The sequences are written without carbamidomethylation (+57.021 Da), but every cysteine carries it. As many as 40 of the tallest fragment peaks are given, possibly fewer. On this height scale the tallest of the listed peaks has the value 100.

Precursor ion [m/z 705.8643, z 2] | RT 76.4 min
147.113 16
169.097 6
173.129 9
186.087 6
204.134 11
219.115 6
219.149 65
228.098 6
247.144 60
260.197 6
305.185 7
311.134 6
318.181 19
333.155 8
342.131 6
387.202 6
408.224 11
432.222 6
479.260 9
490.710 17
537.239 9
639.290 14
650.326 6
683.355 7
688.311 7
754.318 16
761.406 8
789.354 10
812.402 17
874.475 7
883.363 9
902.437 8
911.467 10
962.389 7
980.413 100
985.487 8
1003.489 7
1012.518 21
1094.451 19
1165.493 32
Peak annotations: {"147.11": "y1", "537.24": "b5", "761.41": "y7", "305.19": "y3", "311.13": "b3-H2O", "228.10": "b2", "650.33": "b6"}
Matches:
  (fo)-AQTAHIVLEDGTK: 0.40
Precursor neutral mass: 1409.714 Da

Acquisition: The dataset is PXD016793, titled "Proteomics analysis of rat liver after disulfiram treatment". Species: Rattus norvegicus. Sample conditions: strain: Sprague-Dawley; material: liver; treatment: none (standard diet alone); dose: 0 mg/kg body weight; medium: standard diet; time: 12 weeks. Protease: trypsin. Instrument used: Q Exactive. Fragmentation used: HCD.